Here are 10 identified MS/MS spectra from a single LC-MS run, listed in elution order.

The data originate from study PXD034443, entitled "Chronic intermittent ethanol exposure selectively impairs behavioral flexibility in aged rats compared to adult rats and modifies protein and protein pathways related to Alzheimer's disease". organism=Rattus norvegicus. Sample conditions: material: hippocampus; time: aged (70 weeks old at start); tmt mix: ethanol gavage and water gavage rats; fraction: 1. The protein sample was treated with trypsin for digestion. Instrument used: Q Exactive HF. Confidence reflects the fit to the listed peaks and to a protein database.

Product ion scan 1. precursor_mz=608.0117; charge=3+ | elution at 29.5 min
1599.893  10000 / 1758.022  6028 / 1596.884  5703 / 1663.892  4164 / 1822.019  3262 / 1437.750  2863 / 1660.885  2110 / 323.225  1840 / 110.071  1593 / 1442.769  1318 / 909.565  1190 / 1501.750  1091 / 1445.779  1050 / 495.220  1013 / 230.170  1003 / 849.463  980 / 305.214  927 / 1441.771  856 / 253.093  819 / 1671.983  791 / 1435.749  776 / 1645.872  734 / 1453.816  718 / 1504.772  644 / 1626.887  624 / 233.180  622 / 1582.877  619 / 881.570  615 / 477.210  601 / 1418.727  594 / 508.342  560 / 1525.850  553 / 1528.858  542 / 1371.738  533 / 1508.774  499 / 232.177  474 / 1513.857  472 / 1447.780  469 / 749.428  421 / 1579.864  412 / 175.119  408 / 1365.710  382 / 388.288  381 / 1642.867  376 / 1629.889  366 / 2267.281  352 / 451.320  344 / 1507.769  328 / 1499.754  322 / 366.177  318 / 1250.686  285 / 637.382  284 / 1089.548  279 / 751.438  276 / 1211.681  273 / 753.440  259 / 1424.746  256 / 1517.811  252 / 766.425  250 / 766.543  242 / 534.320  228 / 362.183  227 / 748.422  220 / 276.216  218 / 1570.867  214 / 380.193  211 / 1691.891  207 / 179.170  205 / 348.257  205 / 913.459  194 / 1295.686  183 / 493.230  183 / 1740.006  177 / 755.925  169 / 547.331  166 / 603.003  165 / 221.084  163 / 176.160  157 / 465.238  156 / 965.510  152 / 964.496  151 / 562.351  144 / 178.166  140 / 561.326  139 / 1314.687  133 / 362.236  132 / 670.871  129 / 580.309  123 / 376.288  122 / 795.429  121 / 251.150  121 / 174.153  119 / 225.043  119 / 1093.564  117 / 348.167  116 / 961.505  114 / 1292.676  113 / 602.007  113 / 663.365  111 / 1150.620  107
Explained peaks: 305.214 -> whole tag, 362.236 -> b1, 451.320 -> y1, 508.342 -> y2, 602.007 -> parent-H2O³⁺, 637.382 -> y3, 748.422 -> y4-H2O, 766.425 -> y4, 766.543 -> a2, 849.463 -> y5-CH4SO, 881.570 -> a3, 909.565 -> b3, 913.459 -> y5, 964.496 -> y6-CH4SO, 1250.686 -> b6-CH4SO, 1314.687 -> b6, 1442.769 -> y7-H2O, 1822.019 -> parent
Ranked matches:
  (+304.21)-GK(+304.21)DM(+15.99)EEGK(+304.21) (fairly confident)
Formula: C59[13C]21H135N13[15N]6O25S; Precursor mass error: +0.5 ppm; Observed mass: 1821.013 Da

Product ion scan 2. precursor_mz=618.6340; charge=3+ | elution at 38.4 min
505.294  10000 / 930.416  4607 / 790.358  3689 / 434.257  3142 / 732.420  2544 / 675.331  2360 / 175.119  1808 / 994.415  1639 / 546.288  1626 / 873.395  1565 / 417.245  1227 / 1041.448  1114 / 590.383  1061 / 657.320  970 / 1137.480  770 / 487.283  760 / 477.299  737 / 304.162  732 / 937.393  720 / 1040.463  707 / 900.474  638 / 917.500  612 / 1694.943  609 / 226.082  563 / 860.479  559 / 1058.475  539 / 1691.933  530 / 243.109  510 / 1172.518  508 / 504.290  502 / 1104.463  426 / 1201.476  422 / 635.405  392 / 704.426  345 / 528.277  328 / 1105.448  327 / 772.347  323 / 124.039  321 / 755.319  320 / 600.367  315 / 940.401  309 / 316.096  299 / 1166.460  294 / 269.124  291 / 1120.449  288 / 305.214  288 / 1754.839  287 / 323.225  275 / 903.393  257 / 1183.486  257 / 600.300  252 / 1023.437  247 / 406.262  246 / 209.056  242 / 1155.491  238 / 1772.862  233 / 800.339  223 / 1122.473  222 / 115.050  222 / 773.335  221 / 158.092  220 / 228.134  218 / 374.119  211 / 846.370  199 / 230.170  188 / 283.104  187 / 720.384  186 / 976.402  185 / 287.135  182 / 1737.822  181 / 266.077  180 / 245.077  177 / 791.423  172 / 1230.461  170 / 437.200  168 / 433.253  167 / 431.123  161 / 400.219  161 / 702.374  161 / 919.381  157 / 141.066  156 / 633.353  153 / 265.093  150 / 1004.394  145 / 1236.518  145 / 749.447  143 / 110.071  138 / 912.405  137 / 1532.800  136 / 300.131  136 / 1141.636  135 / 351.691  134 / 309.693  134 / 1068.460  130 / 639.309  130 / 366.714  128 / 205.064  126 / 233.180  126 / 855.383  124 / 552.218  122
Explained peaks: 158.092 -> y1-NH3, 175.119 -> y1, 205.064 -> internal-GM(+15.99), 228.134 -> internal-IN, 243.109 -> internal-NQ, 245.077 -> internal-DE, 287.135 -> y2-NH3, 300.131 -> internal-NQG, 304.162 -> y2, 305.214 -> whole tag, 374.119 -> internal-DEE, 400.219 -> y3-NH3, 406.262 -> a1, 417.245 -> y3, 434.257 -> b1, 477.299 -> a2, 487.283 -> b2-H2O, 505.294 -> b2, 528.277 -> y4-H2O, 546.288 -> y4, 590.383 -> a3, 600.367 -> b3-H2O, 657.320 -> y5-H2O, 675.331 -> y5, 704.426 -> a4, 732.420 -> b4, 772.347 -> y6-H2O, 773.335 -> y6-NH3, 790.358 -> y6, 860.479 -> b5, 873.395 -> y7-CH4SO, 900.474 -> b6-NH3, 917.500 -> b6, 919.381 -> y7-H2O, 930.416 -> y8-CH4SO, 937.393 -> y7, 976.402 -> y8-H2O, 994.415 -> y8, 1058.475 -> y9-CH4SO, 1104.463 -> y9-H2O, 1105.448 -> y9-NH3, 1122.473 -> y9, 1172.518 -> y10-CH4SO, 1236.518 -> y10
Ranked matches:
  (+304.21)-EAINQGM(+15.99)DEELER (confident)
Formula: C69[13C]7H125N19[15N]2O30S; Precursor mass error: +0.2 ppm; Observed mass: 1852.880 Da

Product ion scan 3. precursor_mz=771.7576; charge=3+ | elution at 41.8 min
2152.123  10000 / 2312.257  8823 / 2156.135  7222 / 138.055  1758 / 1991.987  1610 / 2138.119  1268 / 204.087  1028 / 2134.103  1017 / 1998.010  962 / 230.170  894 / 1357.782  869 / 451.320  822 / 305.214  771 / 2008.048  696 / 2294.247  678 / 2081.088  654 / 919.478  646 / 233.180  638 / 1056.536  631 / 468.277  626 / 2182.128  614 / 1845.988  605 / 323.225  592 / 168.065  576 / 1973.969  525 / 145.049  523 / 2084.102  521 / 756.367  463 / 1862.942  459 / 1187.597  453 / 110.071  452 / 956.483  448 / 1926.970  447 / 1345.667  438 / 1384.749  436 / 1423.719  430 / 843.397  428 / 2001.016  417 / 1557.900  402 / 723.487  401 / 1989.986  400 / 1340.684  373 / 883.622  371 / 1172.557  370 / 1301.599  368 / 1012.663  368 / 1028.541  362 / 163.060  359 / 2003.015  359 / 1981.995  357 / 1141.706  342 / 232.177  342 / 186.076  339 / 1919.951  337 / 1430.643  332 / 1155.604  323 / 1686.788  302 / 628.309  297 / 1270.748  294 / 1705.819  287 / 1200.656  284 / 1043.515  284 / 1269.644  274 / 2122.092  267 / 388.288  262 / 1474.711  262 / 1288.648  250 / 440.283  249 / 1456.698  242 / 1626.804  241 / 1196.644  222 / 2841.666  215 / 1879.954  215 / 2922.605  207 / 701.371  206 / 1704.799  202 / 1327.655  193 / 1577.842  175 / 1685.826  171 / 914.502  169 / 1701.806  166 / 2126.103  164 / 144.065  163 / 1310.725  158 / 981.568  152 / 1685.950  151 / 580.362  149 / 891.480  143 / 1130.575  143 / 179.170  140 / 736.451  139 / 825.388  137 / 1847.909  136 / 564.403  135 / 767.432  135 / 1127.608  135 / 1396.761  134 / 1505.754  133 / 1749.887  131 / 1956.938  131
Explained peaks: 305.214 -> whole tag, 440.283 -> a1, 451.320 -> y1, 468.277 -> b1, 628.309 -> b2, 756.367 -> b3, 825.388 -> b4-H2O, 843.397 -> b4, 883.622 -> y2, 956.483 -> b5, 1012.663 -> y3, 1043.515 -> b6, 1141.706 -> y4, 1172.557 -> b7, 1270.748 -> y5, 1301.599 -> b8, 1357.782 -> y6, 1430.643 -> b9, 1557.900 -> y8, 1685.950 -> y9, 1845.988 -> y10, 1862.942 -> b10
Ranked matches:
  (+304.21)-YC(+57.02)QSLSEEEK(+304.21)K(+304.21) (fairly confident)
Formula: C82[13C]21H168N18[15N]6O32S; Precursor mass error: +0.3 ppm; Observed mass: 2312.251 Da

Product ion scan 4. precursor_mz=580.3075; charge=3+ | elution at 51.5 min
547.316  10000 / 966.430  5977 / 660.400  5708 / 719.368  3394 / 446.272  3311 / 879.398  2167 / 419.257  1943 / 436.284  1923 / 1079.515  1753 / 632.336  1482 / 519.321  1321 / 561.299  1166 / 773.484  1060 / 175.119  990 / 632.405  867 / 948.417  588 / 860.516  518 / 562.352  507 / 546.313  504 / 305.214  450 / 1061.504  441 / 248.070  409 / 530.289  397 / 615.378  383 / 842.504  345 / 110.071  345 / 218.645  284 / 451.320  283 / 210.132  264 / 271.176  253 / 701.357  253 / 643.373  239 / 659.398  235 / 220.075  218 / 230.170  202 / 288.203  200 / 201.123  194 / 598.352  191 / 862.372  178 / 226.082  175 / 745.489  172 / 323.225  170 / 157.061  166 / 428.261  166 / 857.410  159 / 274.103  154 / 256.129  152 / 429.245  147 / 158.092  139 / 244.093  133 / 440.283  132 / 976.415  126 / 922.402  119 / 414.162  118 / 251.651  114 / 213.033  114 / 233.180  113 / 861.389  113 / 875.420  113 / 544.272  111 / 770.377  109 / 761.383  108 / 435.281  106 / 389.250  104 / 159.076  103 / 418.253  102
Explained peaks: 158.092 -> y1-NH3, 159.076 -> internal-SA, 175.119 -> y1, 201.123 -> internal-LS, 220.075 -> internal-SC(+57.02)-CO, 244.093 -> internal-ADG, 248.070 -> internal-SC(+57.02), 271.176 -> y2-NH3, 274.103 -> internal-SAD, 288.203 -> y2, 305.214 -> whole tag, 389.250 -> y3, 419.257 -> b1, 428.261 -> y4-H2O, 429.245 -> y4-NH3, 446.272 -> y4, 519.321 -> a2, 530.289 -> b2-NH3, 544.272 -> y5-NH3, 547.316 -> b2, 561.299 -> y5, 632.336 -> y6, 632.405 -> a3, 643.373 -> b3-NH3, 660.400 -> b3, 701.357 -> y7-H2O, 719.368 -> y7, 745.489 -> a4, 773.484 -> b4, 842.504 -> b5-H2O, 860.516 -> b5, 861.389 -> y8-H2O, 862.372 -> y8-NH3, 879.398 -> y8, 948.417 -> y9-H2O, 966.430 -> y9, 1061.504 -> y10-H2O, 1079.515 -> y10
Ranked matches:
  (+304.21)-NQLLSC(+57.02)SADGTIR (confident)
Formula: C65[13C]7H124N20[15N]2O25S; Precursor mass error: +0.1 ppm; Observed mass: 1737.901 Da

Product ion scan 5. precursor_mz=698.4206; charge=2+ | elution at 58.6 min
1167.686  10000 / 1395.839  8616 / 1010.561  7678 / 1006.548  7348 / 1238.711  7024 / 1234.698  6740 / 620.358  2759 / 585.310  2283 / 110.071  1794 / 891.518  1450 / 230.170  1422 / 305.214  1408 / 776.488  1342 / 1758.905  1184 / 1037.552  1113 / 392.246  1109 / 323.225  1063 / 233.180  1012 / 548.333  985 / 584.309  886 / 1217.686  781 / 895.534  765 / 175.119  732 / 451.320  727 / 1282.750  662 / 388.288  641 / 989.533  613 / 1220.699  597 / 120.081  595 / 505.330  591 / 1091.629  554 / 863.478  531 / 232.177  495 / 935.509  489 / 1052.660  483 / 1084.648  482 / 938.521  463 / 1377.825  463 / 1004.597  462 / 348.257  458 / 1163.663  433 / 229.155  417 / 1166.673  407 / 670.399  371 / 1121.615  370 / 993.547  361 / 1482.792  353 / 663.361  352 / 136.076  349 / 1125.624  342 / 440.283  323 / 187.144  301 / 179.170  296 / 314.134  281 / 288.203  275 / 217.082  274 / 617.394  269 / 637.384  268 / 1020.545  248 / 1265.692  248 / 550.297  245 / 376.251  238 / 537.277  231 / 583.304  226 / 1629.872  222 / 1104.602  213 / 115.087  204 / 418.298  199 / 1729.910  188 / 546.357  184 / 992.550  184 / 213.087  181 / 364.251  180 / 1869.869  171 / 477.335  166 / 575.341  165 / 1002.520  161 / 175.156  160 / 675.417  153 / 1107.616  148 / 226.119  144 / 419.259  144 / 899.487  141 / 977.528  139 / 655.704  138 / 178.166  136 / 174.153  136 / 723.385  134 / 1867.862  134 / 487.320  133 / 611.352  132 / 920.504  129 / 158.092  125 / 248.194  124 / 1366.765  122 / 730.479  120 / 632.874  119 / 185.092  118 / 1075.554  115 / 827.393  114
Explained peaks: 305.214 -> whole tag, 451.320 -> y1, 477.335 -> a2, 487.320 -> b2-H2O, 505.330 -> b2, 620.358 -> b3, 776.488 -> y4, 891.518 -> y5, 992.550 -> y6, 1395.839 -> parent
Ranked matches:
  (+304.21)-VTDPEVK(+304.21) (fairly confident)
Formula: C50[13C]14H108N10[15N]4O19; Precursor mass error: +0.0 ppm; Observed mass: 1394.827 Da

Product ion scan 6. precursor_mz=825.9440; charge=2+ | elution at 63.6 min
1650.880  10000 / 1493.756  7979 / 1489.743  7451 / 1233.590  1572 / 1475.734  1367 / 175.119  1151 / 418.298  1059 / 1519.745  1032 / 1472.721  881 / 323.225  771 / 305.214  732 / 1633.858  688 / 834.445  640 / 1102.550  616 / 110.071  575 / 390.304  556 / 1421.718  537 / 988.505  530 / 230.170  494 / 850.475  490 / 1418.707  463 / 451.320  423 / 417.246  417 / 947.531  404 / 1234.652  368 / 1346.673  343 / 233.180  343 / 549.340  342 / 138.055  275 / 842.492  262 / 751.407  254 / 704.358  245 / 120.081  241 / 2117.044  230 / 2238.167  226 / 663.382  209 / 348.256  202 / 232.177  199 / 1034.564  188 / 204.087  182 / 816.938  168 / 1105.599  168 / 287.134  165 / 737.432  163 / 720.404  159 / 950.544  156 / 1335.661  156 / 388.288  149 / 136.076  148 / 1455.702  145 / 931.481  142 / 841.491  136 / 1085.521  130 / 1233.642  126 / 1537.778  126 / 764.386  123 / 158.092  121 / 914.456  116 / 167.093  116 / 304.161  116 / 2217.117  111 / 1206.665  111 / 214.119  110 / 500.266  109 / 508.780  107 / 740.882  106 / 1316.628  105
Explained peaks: 158.092 -> y1-NH3, 175.119 -> y1, 287.134 -> y2-NH3, 304.161 -> y2, 305.214 -> whole tag, 390.304 -> a1, 417.246 -> y3, 418.298 -> b1, 549.340 -> b2, 663.382 -> b3, 704.358 -> y6, 720.404 -> b4, 816.938 -> parent-H2O²⁺, 834.445 -> b5, 914.456 -> y8-NH3, 931.481 -> y8, 947.531 -> b6, 988.505 -> y9, 1034.564 -> b7, 1085.521 -> y10-NH3, 1102.550 -> y10, 1105.599 -> b8, 1233.590 -> y11, 1234.652 -> b9, 1650.880 -> parent
Ranked matches:
  (+304.21)-IMNGNLSAEIER (confident)
Formula: C63[13C]7H120N18[15N]2O23S; Precursor mass error: +0.2 ppm; Observed mass: 1649.873 Da

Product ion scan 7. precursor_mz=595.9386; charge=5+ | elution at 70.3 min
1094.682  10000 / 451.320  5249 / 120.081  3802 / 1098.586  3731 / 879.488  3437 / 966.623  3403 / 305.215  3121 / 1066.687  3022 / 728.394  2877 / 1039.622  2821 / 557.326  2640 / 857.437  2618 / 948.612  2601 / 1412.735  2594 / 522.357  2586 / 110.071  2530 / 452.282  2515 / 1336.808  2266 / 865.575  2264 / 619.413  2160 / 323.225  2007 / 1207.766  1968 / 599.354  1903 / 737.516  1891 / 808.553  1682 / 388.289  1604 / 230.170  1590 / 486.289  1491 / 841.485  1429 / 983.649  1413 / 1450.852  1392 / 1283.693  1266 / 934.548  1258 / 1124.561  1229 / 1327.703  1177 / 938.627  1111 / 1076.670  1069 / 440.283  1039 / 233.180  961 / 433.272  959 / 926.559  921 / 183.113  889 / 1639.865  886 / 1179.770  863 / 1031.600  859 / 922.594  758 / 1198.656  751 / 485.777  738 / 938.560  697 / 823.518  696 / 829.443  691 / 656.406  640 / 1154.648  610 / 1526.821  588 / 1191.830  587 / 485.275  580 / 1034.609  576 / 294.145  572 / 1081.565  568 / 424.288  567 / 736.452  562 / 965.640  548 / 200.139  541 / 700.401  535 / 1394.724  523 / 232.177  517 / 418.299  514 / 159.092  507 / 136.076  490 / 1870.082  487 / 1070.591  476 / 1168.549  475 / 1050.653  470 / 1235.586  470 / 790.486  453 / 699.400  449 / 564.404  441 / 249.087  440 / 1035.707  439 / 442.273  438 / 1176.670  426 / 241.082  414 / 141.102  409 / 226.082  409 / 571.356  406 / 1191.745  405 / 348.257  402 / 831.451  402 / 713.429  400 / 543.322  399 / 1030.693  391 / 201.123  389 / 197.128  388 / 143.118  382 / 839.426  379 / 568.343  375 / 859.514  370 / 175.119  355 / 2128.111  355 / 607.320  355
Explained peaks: 120.081 -> imm. F, 305.215 -> whole tag, 424.288 -> b3-H2O²⁺, 451.320 -> y1, 564.404 -> y2, 736.452 -> y4, 737.516 -> b1, 808.553 -> b2, 865.575 -> b3, 938.627 -> a4, 948.612 -> b4-H2O, 966.623 -> b4, 1039.622 -> y6, 1066.687 -> a5, 1076.670 -> b5-H2O, 1094.682 -> b5, 1154.648 -> y7, 1179.770 -> a6, 1207.766 -> b6, 1283.693 -> y8, 1336.808 -> b7, 1394.724 -> y9-H2O, 1412.735 -> y9, 1450.852 -> b8, 1639.865 -> y11
Ranked matches:
  (+304.21)-K(+304.21)AGTQIENIEEDFRDGLK(+304.21) (confident)
Formula: C112[13C]21H218N28[15N]6O41; Precursor mass error: +0.7 ppm; Observed mass: 2974.657 Da

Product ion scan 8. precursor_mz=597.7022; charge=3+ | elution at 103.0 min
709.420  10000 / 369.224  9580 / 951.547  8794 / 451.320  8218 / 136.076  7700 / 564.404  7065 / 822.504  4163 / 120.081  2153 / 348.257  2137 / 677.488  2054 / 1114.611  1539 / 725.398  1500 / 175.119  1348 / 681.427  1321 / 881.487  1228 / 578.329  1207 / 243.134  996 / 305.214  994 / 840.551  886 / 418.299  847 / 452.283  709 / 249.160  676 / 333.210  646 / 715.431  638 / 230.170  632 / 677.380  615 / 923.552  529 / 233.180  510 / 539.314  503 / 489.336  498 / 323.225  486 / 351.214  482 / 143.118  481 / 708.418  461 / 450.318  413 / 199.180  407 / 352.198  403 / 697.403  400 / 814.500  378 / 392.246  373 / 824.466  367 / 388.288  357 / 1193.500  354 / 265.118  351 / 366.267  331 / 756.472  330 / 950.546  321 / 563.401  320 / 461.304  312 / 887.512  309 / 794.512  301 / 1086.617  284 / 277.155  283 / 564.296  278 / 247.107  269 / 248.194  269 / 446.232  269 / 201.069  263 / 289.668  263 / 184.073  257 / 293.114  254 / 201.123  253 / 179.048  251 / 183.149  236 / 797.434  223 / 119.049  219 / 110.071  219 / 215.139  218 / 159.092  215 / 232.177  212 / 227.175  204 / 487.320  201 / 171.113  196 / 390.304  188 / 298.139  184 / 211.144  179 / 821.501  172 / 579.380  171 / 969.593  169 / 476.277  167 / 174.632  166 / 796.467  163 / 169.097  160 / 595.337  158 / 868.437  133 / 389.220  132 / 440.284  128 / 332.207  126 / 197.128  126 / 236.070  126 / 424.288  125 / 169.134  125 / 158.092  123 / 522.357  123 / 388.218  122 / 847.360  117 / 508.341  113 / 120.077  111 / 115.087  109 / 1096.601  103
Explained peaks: 120.081 -> imm. F, 136.076 -> imm. Y, 143.118 -> internal-GL-CO, 171.113 -> internal-GL, 199.180 -> internal-LL-CO, 215.139 -> internal-LE-CO, 227.175 -> internal-LL, 243.134 -> internal-LE, 249.160 -> internal-YL-CO, 265.118 -> internal-EY-CO, 277.155 -> internal-YL, 293.114 -> internal-EY, 305.214 -> whole tag, 424.288 -> a1, 451.320 -> y1, 452.283 -> b1, 539.314 -> b2, 564.404 -> y2, 578.329 -> b3-H2O, 677.488 -> y3, 681.427 -> a4, 709.420 -> b4, 794.512 -> a5, 822.504 -> b5, 840.551 -> y4, 923.552 -> a6, 951.547 -> b6, 969.593 -> y5, 1086.617 -> a7, 1096.601 -> b7-H2O, 1114.611 -> b7
Ranked matches:
  (+304.21)-FSGLLEYLIK(+304.21) (confident)
Formula: C74[13C]14H141N13[15N]4O21; Precursor mass error: +0.5 ppm; Observed mass: 1790.085 Da

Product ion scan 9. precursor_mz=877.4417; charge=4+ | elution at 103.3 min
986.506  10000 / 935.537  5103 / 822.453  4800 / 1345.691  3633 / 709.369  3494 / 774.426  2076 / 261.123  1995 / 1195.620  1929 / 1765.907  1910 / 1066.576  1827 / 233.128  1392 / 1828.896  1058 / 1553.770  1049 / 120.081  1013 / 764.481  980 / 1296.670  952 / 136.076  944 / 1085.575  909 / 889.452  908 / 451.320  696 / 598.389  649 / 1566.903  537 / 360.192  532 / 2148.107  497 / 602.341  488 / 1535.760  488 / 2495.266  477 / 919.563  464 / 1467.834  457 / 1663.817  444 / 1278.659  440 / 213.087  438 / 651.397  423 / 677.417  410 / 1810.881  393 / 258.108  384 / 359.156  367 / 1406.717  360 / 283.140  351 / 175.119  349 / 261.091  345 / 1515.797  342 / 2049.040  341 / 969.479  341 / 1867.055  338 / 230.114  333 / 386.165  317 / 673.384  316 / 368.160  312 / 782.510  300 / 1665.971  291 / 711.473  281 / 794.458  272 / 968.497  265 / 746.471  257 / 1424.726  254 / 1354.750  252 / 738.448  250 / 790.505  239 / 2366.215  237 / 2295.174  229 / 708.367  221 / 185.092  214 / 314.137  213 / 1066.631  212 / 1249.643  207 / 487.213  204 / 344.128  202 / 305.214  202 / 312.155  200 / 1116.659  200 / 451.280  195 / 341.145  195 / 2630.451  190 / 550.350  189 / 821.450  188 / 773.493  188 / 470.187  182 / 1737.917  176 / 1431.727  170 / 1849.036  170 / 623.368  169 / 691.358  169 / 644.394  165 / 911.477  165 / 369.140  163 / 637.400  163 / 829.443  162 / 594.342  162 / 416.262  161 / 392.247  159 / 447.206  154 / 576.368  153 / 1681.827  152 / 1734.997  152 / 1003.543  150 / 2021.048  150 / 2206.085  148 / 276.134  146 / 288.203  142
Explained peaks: 120.081 -> imm. F, 136.076 -> imm. Y, 175.119 -> y1, 185.092 -> internal-PD-CO, 213.087 -> internal-PD, 230.114 -> internal-TQ, 233.128 -> internal-PY-CO, 258.108 -> internal-QE, 261.091 -> internal-ME, 261.123 -> internal-PY, 276.134 -> internal-QF, 288.203 -> y2, 305.214 -> whole tag, 312.155 -> internal-VPD, 314.137 -> internal-PDT, 341.145 -> internal-ETQ-H2O, 359.156 -> internal-ETQ, 360.192 -> internal-PYV, 368.160 -> internal-FYG, 386.165 -> internal-QEQ, 392.247 -> b1, 416.262 -> y3, 487.213 -> internal-TQEQ, 594.342 -> b3, 602.341 -> y4, 673.384 -> y5, 691.358 -> b4-H2O, 709.369 -> b4, 774.426 -> y6, 794.458 -> a5, 822.453 -> b5, 889.452 -> y7, 935.537 -> b6, 968.497 -> y8-H2O, 969.479 -> y8-NH3, 986.506 -> y8, 1066.576 -> b7, 1085.575 -> y9, 1195.620 -> b8, 1278.659 -> b9-H2O, 1296.670 -> b9, 1345.691 -> y11, 1406.717 -> b10-H2O, 1424.726 -> b10, 1515.797 -> y13, 1535.760 -> b11-H2O, 1553.770 -> b11, 1663.817 -> b12-H2O, 1681.827 -> b12, 1810.881 -> b13-H2O, 1828.896 -> b13
Ranked matches:
  (+304.21)-STTDILMETQEQFYGLPYVPDTAWQLR (confident)
Formula: C153[13C]7H241N35[15N]2O49S; Precursor mass error: -0.7 ppm; Observed mass: 3505.738 Da

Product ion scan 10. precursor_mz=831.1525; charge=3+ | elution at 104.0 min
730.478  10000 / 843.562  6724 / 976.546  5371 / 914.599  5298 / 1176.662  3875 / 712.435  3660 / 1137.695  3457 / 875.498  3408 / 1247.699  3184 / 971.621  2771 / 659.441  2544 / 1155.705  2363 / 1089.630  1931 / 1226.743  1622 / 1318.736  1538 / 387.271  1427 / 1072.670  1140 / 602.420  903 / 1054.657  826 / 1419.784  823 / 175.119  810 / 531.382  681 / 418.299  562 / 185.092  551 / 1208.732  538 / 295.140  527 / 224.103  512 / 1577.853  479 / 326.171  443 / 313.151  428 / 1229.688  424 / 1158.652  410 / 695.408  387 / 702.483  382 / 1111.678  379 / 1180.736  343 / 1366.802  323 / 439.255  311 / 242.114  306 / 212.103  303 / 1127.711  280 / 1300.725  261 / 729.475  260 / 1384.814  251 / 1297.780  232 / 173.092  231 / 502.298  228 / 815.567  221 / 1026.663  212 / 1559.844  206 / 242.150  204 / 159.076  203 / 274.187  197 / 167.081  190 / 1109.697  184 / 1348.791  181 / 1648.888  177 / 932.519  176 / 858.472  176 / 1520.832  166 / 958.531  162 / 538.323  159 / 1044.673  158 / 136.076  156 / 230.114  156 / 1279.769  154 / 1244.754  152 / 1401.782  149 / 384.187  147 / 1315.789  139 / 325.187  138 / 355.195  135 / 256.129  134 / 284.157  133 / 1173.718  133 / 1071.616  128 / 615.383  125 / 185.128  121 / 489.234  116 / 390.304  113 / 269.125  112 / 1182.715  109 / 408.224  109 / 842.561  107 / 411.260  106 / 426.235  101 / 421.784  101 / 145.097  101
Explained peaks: 136.076 -> imm. Y, 145.097 -> internal-TA-CO, 159.076 -> internal-GT, 173.092 -> internal-TA, 175.119 -> y1, 185.128 -> internal-LA, 212.103 -> internal-AGT-H2O, 230.114 -> internal-AGT, 242.150 -> internal-LAG, 274.187 -> y2, 326.171 -> internal-PLD, 387.271 -> y3, 390.304 -> a1, 418.299 -> b1, 439.255 -> internal-PLDL, 489.234 -> internal-YPLD, 502.298 -> y4, 531.382 -> b2, 538.323 -> internal-PLDLV, 602.420 -> b3, 615.383 -> y5, 659.441 -> b4, 695.408 -> y6-NH3, 702.483 -> a5, 712.435 -> y6, 730.478 -> b5, 815.567 -> a6, 843.562 -> b6, 858.472 -> y7-NH3, 875.498 -> y7, 914.599 -> b7, 958.531 -> y8-H2O, 971.621 -> b8, 976.546 -> y8, 1044.673 -> a9, 1054.657 -> b9-H2O, 1071.616 -> y9-H2O, 1072.670 -> b9, 1089.630 -> y9, 1155.705 -> b10-H2O, 1158.652 -> y10-H2O, 1173.718 -> b10, 1176.662 -> y10, 1226.743 -> b11-H2O, 1229.688 -> y11-H2O, 1244.754 -> b11, 1247.699 -> y11, 1297.780 -> b12-H2O, 1300.725 -> y12-H2O, 1315.789 -> b12, 1318.736 -> y12, 1384.814 -> b13-H2O, 1401.782 -> y13-H2O, 1419.784 -> y13, 1520.832 -> y14, 1559.844 -> y15-H2O, 1577.853 -> y15, 1648.888 -> y16
Ranked matches:
  (+304.21)-LLAGALAGTTAASLTYPLDLVR (confident)
Formula: C107[13C]7H192N26[15N]2O33; Precursor mass error: -1.0 ppm; Observed mass: 2490.436 Da